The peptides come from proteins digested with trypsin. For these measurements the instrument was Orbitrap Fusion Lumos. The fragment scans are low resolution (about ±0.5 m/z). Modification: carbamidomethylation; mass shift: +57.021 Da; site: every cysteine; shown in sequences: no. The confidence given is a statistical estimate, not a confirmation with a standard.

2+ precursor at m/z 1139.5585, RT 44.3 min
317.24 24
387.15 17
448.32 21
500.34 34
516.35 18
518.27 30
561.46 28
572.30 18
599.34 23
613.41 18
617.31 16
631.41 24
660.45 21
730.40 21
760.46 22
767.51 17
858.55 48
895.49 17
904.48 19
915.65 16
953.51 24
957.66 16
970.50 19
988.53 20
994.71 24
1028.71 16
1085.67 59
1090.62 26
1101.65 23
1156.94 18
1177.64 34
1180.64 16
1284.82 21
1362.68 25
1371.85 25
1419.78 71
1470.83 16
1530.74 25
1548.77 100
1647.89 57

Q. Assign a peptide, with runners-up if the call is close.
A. LSMADLVEGGQSWDEVLMLGK
Estimated probability: 99%
Next best: none close

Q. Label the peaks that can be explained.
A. 1548.77 is y14+; 1419.78 is y13+; 1647.89 is y15+; 500.34 is b5-H2O+; 1177.64 is y10+; 518.27 is b5+; 561.46 is y5+; 1090.62 is y9+; 1362.68 is y12+; 1530.74 is y14-H2O+; 631.41 is b6+; 317.24 is y3+; 1101.65 is b11+; 448.32 is y4+; 730.40 is b7+; 660.45 is y6+; 904.48 is y8+; 613.41 is b6-H2O+